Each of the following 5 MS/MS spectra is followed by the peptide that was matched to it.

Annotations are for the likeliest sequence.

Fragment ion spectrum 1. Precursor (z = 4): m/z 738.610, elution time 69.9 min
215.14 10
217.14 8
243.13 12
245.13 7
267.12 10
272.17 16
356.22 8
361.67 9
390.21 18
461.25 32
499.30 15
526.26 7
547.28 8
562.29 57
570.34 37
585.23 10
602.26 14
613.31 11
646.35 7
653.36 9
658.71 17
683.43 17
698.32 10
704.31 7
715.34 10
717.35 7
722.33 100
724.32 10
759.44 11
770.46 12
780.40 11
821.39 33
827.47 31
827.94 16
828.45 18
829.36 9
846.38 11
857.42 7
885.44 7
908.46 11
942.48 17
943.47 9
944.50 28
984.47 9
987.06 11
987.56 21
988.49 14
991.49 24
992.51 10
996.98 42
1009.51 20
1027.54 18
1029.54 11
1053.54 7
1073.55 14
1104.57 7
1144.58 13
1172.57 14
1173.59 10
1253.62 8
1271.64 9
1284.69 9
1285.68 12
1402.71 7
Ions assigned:
a2	215.14
int. ML-CO	217.14
b2	243.13
int. ML	245.13
y6^2	361.67
y3	390.21
y4	461.25
y5	562.29
b5-NH3	585.23
b5	602.26
b6-NH3	698.32
y6-H2O	704.31
b6	715.34
y6	722.33
y7	821.39
b7-NH3	829.36
b7	846.38
y18^2	996.98
Leading candidate: LENNMLMLPSVRPQDAGTYVC(cam)TATNR - probable
Monoisotopic mass: 2950.4099 Da
Explained intensity: 40%
Backbone bonds with an ion: 10 of 25
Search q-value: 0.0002

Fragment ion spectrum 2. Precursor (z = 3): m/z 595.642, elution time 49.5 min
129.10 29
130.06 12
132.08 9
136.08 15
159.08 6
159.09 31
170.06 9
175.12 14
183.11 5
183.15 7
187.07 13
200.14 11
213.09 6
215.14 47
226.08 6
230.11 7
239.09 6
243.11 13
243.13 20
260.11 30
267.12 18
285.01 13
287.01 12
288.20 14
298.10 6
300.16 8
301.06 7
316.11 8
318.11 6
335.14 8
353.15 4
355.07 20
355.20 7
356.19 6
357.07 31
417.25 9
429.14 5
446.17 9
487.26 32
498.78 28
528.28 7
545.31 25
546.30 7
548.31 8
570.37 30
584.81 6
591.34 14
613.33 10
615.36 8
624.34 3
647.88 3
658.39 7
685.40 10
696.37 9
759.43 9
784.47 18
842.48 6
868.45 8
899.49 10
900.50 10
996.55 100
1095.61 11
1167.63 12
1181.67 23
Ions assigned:
y1-H2O	129.10
int. EGE-H2O	298.10
int. EGE	316.11
y9^2	498.78
y10^2	548.31
y5	570.37
y6	685.40
int. PDVDIR	696.37
y7	784.47
y8	899.49
y9	996.55
y10	1095.61
Leading candidate: VEGEM(ox)KVPDVDIRGPK - probable
Monoisotopic mass: 1783.9138 Da
Explained intensity: 30%
Backbone bonds with an ion: 6 of 15
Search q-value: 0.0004

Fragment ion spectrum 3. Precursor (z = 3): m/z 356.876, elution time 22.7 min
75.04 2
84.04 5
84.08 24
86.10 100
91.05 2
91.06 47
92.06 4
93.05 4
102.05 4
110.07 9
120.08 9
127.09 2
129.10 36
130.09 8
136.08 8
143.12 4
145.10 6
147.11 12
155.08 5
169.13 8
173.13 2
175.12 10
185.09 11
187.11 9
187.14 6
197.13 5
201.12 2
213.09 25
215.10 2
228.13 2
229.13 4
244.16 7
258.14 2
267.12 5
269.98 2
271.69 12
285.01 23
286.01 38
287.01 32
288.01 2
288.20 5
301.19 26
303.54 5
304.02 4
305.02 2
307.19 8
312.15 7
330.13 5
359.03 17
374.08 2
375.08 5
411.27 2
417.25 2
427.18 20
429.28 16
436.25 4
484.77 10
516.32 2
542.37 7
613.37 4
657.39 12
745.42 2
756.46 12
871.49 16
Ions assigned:
K-NH3 immonium	84.08
L/I immonium	86.10
y1-H2O	129.10
y1-NH3	130.09
y1	147.11
a2	169.13
b2	197.13
y2	244.16
y5^2	271.69
y3	301.19
b3	312.15
int. DVD	330.13
y4-H2O	411.27
int. PDVD	427.18
y4	429.28
y8^2	436.25
y9^2	484.77
y5	542.37
y6	657.39
y7	756.46
y8	871.49
Leading candidate: VPDVDIKGPK at M+1 - probable
Monoisotopic mass: 1066.6023 Da
Explained intensity: 50%
Backbone bonds with an ion: 9 of 9

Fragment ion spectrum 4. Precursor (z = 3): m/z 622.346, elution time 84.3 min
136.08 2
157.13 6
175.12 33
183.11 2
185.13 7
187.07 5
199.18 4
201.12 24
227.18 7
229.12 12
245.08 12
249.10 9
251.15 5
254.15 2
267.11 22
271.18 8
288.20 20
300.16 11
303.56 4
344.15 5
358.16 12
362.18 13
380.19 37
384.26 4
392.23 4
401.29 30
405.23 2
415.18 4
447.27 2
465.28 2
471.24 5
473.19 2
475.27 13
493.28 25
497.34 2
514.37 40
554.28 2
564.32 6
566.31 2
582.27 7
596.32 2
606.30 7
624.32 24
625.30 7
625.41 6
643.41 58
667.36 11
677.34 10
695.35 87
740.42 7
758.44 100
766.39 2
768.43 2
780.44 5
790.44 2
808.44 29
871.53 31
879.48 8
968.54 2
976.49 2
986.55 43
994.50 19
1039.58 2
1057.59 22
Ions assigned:
int. AL-CO	157.13
y1	175.12
int. AL	185.13
int. AD	187.07
int. LL-CO	199.18
int. DL-CO	201.12
int. LL	227.18
int. DL	229.12
int. DE	245.08
b2-H2O	249.10
int. HL	251.15
b2	267.11
y2-NH3	271.18
y2	288.20
int. LAD	300.16
int. DLD	344.15
int. LDE	358.16
b3-H2O	362.18
b3	380.19
y3-NH3	384.26
y3	401.29
int. ADLD	415.18
a4	465.28
int. LDEL	471.24
int. DLDE	473.19
b4-H2O	475.27
b4	493.28
y4-NH3	497.34
y4	514.37
a5	596.32
b5-H2O	606.30
b5	624.32
y5-H2O	625.41
y5	643.41
a6	667.36
b6-H2O	677.34
b6	695.35
y6-H2O	740.42
y6	758.44
a7	780.44
b7-H2O	790.44
b7	808.44
y7	871.53
b8	879.48
y8-H2O	968.54
b9-H2O	976.49
y8	986.55
b9	994.50
y9-H2O	1039.58
y9	1057.59
Leading candidate: EHLLMALADLDELLIR - secure
Monoisotopic mass: 1864.0128 Da
Explained intensity: 95%
Backbone bonds with an ion: 14 of 15
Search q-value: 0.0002

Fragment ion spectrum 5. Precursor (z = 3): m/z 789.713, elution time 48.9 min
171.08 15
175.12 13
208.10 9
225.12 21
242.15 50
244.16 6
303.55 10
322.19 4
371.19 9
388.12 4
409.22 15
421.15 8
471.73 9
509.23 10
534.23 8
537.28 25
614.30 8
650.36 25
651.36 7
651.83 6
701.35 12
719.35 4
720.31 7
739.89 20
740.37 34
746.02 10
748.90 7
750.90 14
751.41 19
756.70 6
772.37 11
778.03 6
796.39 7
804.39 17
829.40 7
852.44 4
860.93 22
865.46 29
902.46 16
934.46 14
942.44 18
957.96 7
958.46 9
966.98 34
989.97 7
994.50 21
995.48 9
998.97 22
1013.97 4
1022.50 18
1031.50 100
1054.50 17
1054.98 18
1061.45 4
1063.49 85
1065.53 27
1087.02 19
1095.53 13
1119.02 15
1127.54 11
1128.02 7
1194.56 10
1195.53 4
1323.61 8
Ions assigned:
y1	175.12
b2-NH3	225.12
b2	242.15
y2	322.19
b3	371.19
y3	409.22
y4	537.28
y5	650.36
y12^2	740.37
y6	751.41
y13^2	804.39
y14^2	860.93
y7	865.46
y15-CH4SO^2	902.46
y15^2	934.46
y16-CH4SO^2	966.98
y16-H2O^2	989.97
y8	994.50
y16^2	998.97
y17-CH4SO^2	1031.50
y17-H2O^2	1054.50
y17-NH3^2	1054.98
y17^2	1063.49
y9	1065.53
y18-CH4SO^2	1095.53
y18-NH3^2	1119.02
y18^2	1127.54
y10	1194.56
y11	1323.61
Leading candidate: LQEEM(ox)LQREEAENTLQSFR - secure
Monoisotopic mass: 2366.1172 Da
Explained intensity: 69%
Backbone bonds with an ion: 18 of 18
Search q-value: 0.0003

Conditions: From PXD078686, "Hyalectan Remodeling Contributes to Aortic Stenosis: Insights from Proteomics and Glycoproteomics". The sample derives from Homo sapiens. Cleavage enzyme: trypsin. Instrument and fragmentation method: Q Exactive HF, HCD.